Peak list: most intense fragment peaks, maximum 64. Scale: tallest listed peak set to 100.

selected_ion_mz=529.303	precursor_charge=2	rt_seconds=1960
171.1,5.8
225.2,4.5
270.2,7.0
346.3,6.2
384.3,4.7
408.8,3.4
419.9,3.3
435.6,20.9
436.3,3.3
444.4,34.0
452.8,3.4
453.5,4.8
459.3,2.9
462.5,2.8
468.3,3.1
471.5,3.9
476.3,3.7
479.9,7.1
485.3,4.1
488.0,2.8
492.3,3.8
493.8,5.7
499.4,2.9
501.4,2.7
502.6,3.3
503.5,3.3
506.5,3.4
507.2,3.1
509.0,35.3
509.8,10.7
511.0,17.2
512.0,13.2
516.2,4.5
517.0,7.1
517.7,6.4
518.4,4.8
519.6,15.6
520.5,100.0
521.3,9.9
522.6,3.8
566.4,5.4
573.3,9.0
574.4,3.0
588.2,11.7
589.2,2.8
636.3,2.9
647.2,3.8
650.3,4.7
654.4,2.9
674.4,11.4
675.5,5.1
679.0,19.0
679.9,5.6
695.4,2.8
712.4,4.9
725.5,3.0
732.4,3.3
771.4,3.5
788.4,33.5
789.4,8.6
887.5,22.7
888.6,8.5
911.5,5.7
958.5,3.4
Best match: VAVNTNLAQK (0.99)
Chemical formula: C45H80N14O15
Matched peaks: 520.5 (precursor-H2O++), 444.4 (y(8)++), 788.4 (y(7)), 887.5 (y(8)), 674.4 (y(6)), 573.3 (y(5)), 789.4 (y(7) isotope), 888.6 (y(8) isotope), 270.2 (b(3)), 346.3 (y(3)), 171.1 (b(2)), 911.5 (b(9)), 675.5 (y(6) isotope), 712.4 (b(7)), 384.3 (b(4)), 485.3 (b(5)), 771.4 (y(7)-NH3), 958.5 (y(9)), 468.3 (b(5)-NH3), 574.4 (y(5) isotope), 459.3 (y(4)), 695.4 (b(7)-NH3)

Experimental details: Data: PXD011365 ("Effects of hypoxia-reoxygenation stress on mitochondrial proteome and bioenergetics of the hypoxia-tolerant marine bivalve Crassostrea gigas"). In terms of species, the sample is from Magallana gigas. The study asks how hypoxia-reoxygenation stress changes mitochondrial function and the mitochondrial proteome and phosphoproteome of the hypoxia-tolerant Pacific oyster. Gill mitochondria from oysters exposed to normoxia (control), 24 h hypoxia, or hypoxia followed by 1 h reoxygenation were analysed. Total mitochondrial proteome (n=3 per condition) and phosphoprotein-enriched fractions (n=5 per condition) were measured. The sample: material: gill mitochondria; extract: phosphoprotein-enriched mitochondrial proteins. Protease for the digest: trypsin. Fragmentation = CID. The fragment scans are low resolution (about ±0.5 m/z).